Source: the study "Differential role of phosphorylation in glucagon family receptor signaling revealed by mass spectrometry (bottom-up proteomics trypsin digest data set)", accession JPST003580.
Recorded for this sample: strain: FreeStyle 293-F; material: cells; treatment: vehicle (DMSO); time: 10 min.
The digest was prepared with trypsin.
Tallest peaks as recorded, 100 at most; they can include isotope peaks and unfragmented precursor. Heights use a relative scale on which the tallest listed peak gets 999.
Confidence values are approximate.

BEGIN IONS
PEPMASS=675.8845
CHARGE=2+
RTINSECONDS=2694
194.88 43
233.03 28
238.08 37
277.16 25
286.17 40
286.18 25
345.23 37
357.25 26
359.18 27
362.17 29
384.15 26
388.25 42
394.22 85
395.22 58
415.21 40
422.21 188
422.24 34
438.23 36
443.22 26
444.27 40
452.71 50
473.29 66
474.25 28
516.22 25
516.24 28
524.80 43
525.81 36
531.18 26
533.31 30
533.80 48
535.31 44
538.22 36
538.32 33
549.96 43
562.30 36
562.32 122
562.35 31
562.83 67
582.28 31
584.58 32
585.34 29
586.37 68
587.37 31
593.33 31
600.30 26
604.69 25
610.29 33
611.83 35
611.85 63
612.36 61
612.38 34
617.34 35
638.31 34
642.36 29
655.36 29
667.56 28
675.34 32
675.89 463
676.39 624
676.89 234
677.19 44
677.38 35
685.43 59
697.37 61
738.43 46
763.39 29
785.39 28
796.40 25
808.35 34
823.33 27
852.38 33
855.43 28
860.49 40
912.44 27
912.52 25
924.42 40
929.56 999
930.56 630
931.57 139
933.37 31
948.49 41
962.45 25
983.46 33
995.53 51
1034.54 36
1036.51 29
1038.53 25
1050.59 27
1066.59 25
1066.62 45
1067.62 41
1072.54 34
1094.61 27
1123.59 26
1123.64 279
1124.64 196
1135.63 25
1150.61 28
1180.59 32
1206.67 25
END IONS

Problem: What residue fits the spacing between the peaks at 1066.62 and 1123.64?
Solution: A difference of 57.02 is observed; it matches glycine (G), residue mass 57.02.

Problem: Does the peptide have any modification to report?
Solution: Yes, carbamidomethylation on the N-terminus.

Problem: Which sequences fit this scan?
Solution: (cam)-AVGHPFVIQLGR
Probability correct: 90%

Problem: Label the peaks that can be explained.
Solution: 345.23 y3; 394.22 a4; 422.21 b4; 473.29 y4; 533.80 y9++; 562.32 y10++; 562.83 y10++ iso1; 585.34 int(PFVIQ); 586.37 y5; 587.37 y5 iso1; 611.85 y11++; 612.36 y11++ iso1; 675.89 precursor++; 676.39 precursor++ iso1; 676.89 precursor++ iso2; 685.43 y6; 860.49 b8-H2O; 912.52 y8-NH3; 929.56 y8; 930.56 y8 iso1; 931.57 y8 iso2; 1066.62 y9; 1067.62 y9 iso1; 1123.64 y10; 1124.64 y10 iso1